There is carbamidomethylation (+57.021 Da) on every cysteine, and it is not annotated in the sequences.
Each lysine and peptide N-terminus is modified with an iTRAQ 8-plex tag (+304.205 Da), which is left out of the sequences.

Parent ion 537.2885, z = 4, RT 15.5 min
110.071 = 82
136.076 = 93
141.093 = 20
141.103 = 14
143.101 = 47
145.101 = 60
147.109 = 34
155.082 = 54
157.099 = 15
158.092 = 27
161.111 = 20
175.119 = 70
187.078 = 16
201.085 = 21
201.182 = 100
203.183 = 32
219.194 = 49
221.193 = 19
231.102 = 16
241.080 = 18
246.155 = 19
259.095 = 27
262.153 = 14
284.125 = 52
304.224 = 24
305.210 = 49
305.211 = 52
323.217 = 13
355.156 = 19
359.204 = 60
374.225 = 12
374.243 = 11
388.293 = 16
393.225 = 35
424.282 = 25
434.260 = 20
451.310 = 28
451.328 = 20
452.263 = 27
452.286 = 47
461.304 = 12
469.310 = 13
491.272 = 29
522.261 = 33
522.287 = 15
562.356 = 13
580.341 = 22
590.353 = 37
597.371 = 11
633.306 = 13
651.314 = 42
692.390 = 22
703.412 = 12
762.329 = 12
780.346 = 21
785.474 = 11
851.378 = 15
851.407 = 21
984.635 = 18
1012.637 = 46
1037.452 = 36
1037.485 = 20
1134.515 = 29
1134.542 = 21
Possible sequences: {"FQKPGEAEEEFAR": 0.99}
Modifications: only the fixed ones
Calculated mass: 2145.1316 Da
Measured neutral mass: 2145.125 Da
Residues the ladder does not order: G5-E6
Assigned peaks: 175.119 y1 | 305.211 tag ion | 284.125 int(PGE) | 452.286 b1 | 1012.637 b3 | 651.314 y5 | 1037.452 y9 | 393.225 y3 | 522.261 y4 | 1134.515 y10 | 158.092 y1-NH3 | 424.282 a1 | 580.341 b2 | 780.346 y6 | 246.155 y2 | 984.635 a3 | 851.378 y7 | 633.306 y5-H2O | 762.329 y6-H2O

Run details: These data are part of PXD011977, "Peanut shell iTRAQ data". Taxon: Arachis hypogaea. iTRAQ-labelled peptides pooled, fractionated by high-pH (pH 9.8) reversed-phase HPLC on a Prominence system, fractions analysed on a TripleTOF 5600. Digestion: trypsin. Instrument | TripleTOF 5600.